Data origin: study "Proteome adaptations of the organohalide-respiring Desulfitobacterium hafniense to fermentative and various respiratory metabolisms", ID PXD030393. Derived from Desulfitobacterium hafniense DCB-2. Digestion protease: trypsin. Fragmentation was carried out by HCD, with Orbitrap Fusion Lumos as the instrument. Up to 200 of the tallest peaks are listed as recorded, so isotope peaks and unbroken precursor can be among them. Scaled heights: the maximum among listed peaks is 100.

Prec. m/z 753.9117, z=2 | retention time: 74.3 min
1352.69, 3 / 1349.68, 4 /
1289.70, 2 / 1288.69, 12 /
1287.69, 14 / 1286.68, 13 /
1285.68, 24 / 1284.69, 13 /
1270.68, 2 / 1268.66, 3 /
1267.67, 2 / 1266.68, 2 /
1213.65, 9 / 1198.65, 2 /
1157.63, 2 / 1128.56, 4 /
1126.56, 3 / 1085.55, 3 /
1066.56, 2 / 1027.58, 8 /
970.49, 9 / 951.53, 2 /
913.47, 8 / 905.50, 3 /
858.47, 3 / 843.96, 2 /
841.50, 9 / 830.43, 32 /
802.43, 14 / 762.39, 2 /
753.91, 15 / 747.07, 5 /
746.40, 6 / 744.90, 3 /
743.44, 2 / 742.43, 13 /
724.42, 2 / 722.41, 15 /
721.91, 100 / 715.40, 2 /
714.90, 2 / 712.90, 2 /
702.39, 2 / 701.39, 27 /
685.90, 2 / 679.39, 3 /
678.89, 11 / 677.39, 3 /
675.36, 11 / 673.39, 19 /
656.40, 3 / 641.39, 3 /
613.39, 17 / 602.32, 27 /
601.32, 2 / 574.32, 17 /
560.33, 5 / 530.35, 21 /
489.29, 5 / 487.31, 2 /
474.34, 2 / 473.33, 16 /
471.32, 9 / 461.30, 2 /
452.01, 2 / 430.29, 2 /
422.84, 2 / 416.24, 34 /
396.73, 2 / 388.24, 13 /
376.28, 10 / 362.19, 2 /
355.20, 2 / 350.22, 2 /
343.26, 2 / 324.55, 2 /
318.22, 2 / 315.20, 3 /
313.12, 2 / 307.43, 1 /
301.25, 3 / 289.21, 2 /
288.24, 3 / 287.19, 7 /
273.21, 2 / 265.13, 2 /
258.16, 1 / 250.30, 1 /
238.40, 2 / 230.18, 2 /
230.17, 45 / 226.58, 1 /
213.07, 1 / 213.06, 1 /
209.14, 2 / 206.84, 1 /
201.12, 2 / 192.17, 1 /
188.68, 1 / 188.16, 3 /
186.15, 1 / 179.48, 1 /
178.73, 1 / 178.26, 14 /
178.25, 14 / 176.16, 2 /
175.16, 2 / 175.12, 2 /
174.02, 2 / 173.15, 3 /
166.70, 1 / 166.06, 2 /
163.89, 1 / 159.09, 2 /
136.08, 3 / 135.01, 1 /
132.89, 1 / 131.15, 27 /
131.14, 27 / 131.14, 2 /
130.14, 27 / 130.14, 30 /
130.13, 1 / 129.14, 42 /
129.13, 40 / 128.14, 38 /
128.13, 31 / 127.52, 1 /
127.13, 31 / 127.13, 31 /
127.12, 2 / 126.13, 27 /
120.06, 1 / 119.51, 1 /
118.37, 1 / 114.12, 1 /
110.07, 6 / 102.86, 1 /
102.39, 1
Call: [+229.1629]-GEWVEM[+15.9949]GPK[+229.1629] [99%]
Mods: a TMT 6/10/11-plex tag on the N-terminus, oxidation on M6 and a TMT 6/10/11-plex tag on K9
Precursor error: +8.9 ppm
Intensity explained: 72%
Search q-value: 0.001
Taxon: Desulfitobacterium hafniense
Peak labels: tag reporter (126.13); tag reporter (127.12); tag reporter (127.13); tag reporter (127.13); tag reporter (128.13); tag reporter (128.14); tag reporter (129.13); tag reporter (129.14); tag reporter (130.13); tag reporter (130.14); tag reporter (130.14); tag reporter (131.14); tag reporter (131.14); tag reporter (131.15); imm. W (159.09); cleaved tag (230.17); b1 (287.19); y1 (376.28); a2 (388.24); b2 (416.24); y2 (473.33); y2+i (474.34); y3 (530.35); a3 (574.32); b3 (602.32); y4-64 (613.39); a4 (673.39); y4 (677.39); b4 (701.39); b4+i (702.39); precursor-64^2 (721.91); precursor-64^2+i (722.41); y5-64 (742.43); y5-64+i (743.44); precursor-18^2 (744.90); precursor^2 (753.91); a5 (802.43); b5 (830.43); y6-64 (841.50); y6 (905.50); b6-64 (913.47); b7-64 (970.49); y7-64 (1027.58)